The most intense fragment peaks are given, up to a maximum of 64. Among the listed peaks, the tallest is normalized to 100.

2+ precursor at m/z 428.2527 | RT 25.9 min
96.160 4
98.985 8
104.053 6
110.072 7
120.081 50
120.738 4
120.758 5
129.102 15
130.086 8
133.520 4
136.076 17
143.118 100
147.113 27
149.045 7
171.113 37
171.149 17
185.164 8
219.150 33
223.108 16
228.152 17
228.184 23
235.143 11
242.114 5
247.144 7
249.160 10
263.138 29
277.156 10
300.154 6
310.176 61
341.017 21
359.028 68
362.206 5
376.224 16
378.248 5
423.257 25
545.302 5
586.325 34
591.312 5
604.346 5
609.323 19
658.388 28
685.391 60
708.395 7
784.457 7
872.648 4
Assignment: AVVYIYK
Chance of being right: 99%
Chemical formula: C43H66N8O10
Error: +0.8 ppm
Explained intensity: 54%
Bond coverage: 6 of 6
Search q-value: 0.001
Observed mass: 854.491 Da
Specificity: one end was not made by the enzyme
Identified fragments: 143.118 (a2), 310.176 (y2), 685.391 (y5), 171.113 (b2), 586.325 (y4), 263.138 (internal VY), 147.113 (y1), 423.257 (y3), 136.076 (Y immonium), 376.224 (internal VYI), 129.102 (y1-H2O), 235.143 (internal VY-CO), 249.160 (internal YI-CO), 277.156 (internal YI), 130.086 (y1-NH3), 784.457 (y6), 362.206 (internal VVY)

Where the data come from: Origin (species): Equus caballus. Experimental condition: material: spermatozoa (semen pellet). Proteolytic enzyme: trypsin. Instrument: Q Exactive HF (fragmentation by HCD).